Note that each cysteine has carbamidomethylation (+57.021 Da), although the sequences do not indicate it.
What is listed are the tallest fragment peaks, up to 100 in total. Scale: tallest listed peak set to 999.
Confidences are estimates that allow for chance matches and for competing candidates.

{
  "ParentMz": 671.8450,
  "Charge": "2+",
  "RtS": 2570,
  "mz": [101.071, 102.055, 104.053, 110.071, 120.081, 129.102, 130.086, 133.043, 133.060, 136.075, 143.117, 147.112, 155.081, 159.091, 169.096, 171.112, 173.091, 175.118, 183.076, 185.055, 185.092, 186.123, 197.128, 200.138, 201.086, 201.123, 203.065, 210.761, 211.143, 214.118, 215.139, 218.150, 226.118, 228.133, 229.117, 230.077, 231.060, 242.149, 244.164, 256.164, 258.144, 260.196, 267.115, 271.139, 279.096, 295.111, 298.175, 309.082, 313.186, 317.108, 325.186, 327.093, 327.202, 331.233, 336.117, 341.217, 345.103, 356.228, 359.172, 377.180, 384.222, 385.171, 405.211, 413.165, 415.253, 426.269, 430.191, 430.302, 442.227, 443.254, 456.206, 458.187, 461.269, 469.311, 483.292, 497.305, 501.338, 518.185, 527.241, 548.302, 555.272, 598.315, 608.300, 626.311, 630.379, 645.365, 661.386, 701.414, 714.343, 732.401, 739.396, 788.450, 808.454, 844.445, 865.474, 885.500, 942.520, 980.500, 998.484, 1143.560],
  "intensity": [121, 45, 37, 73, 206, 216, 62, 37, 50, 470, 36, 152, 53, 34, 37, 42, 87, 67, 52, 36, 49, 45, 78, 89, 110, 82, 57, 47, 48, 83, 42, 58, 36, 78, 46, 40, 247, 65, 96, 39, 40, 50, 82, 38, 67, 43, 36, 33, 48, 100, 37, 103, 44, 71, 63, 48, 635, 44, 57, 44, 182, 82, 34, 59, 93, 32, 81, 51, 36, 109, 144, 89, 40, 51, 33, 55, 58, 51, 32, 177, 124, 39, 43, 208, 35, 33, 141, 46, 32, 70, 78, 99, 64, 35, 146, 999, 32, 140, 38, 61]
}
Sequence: DDNLPSAEAVAIK, 99%
Chemical formula: C57H95N15O22
Calculated monoisotopic mass: 1341.6776 Da
Mass error: -1.6 ppm
Matched intensity: 44%
Bond coverage: 11 of 12
Precursor neutral mass: 1341.675 Da
Peaks accounted for:
885.500  y9
345.103  b3
231.060  b2
129.102  y1-18
548.302  y11-17(2+)
147.112  y1
456.206  internal-PSAEA
555.272  internal-PSAEAV
443.254  y9(2+)
327.093  b3-18
317.108  a3
788.450  y8
458.187  b4
385.171  internal-PSAE
430.191  a4
331.233  y3
242.149  internal-AVA
130.086  y1-17
501.338  y5
203.065  a2
430.302  y4
260.196  y2
701.414  y7
102.055  imm E
325.186  internal-NLP
298.175  internal-LPS
630.379  y6

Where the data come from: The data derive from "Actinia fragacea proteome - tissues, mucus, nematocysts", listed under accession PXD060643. The origin of the sample is Actinia fragacea. Conditions of this sample: extract: SDT buffer protein extract, trypsin digest. The protease here was trypsin. MS/MS on Q Exactive HF, fragmentation by HCD.